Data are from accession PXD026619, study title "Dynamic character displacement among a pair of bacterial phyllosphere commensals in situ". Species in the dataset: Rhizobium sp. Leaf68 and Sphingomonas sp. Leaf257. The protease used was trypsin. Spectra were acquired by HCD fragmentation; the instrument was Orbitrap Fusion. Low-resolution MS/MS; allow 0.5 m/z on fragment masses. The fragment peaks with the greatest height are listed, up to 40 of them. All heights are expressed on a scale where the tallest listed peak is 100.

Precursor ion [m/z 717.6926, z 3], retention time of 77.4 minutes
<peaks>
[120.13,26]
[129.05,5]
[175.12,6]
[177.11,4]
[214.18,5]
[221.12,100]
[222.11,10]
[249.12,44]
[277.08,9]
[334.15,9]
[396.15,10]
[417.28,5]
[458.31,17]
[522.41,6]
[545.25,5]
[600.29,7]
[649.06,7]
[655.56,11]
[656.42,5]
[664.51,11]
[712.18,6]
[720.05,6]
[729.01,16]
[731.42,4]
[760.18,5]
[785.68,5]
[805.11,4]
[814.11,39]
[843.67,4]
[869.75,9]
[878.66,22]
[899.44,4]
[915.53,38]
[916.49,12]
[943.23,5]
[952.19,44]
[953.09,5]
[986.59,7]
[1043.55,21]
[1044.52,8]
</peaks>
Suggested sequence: TFFEGLEQGVGAPSWQNKR
Reliability: 0.99
Mods: none
Formula: C97H143N27O29
Calculated mass: 2150.0545 Da
Error: +0.7 ppm
Stretches of unproven order: T1-F2, G9-V10, P13-S14, N17-K18
Explained peaks:
120.13 → imm(F)
175.12 → y1
221.12 → a2
249.12 → b2
396.15 → b3
417.28 → y3
458.31 → y7(2+)
522.41 → y9(2+)
545.25 → y4
600.29 → y11(2+)
655.56 → y12-H2O(2+)
664.51 → y12(2+)
720.05 → y13-H2O(2+)
729.01 → y13(2+)
731.42 → y5
785.68 → y14(2+)
805.11 → y15-H2O(2+)
814.11 → y15(2+)
869.75 → y16-H2O(2+) or y16-NH3(2+)
878.66 → y16(2+)
915.53 → y7
916.49 → y7 13C
952.19 → y17(2+)
986.59 → y8
1043.55 → y9
1044.52 → y9 13C